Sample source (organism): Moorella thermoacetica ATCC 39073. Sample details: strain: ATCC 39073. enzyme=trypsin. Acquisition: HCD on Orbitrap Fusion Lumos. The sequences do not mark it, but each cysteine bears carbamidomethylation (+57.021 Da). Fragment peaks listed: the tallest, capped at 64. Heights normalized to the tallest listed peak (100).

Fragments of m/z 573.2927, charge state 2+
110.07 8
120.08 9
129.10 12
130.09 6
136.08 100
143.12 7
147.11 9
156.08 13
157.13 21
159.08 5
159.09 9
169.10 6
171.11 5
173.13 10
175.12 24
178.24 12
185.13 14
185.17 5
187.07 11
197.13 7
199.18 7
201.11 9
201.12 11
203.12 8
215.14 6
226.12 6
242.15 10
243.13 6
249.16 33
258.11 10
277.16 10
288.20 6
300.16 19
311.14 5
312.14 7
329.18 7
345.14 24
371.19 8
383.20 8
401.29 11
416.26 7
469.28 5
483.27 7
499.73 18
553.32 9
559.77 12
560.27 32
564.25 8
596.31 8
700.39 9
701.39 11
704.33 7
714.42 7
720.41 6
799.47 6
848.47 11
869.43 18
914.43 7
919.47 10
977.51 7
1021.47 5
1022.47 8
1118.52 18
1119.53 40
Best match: YLSWNVNLH (confidence 0.50) or other (confidence 0.50)
Assigned peaks: 110.07 Imm-H | 136.08 Imm-Y | 156.08 y1 | 159.09 Imm-W | 249.16 a2 | 277.16 b2 | 383.20 y3 | 596.31 y5 | 869.43 y7